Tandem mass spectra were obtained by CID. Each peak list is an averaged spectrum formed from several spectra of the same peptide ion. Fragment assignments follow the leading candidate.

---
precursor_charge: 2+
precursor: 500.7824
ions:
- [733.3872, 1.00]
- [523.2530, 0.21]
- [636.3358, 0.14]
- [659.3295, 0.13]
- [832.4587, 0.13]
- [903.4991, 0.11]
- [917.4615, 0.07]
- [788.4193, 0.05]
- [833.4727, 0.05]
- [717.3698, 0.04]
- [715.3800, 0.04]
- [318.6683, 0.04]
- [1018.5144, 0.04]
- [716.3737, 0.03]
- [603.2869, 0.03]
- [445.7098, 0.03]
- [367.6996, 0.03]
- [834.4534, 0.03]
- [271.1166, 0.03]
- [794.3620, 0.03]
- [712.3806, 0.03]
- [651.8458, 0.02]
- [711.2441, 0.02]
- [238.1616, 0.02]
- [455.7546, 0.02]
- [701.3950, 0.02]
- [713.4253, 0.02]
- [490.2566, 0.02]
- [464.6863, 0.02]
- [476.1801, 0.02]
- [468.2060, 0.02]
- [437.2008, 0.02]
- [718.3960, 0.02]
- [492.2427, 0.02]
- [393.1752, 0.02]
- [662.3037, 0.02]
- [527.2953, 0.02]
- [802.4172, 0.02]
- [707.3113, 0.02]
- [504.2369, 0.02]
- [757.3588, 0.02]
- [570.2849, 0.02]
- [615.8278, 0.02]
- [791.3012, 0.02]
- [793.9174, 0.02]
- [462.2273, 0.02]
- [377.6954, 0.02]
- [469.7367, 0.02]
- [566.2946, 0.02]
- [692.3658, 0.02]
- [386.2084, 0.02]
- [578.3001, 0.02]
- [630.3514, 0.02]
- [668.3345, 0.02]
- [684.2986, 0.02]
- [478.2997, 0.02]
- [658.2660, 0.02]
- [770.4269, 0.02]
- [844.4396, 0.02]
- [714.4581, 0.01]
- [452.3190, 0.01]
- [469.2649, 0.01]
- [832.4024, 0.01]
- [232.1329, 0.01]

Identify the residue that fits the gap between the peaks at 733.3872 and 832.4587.
Observed difference: 99.0715. Matching residue: valine (V). Residue mass: 99.0684.

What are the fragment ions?
318.6683 is y6++, 478.2997 is b5+, 523.2530 is y5+, 636.3358 is y6+, 716.3737 is y7-NH3+, 733.3872 is y7+, 832.4587 is y8+, 833.4727 is y8+ isotope, 903.4991 is y9+

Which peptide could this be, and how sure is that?
PAVPIGGAYR, probability 0.99

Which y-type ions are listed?
y5, y6, y7, y8 and y9.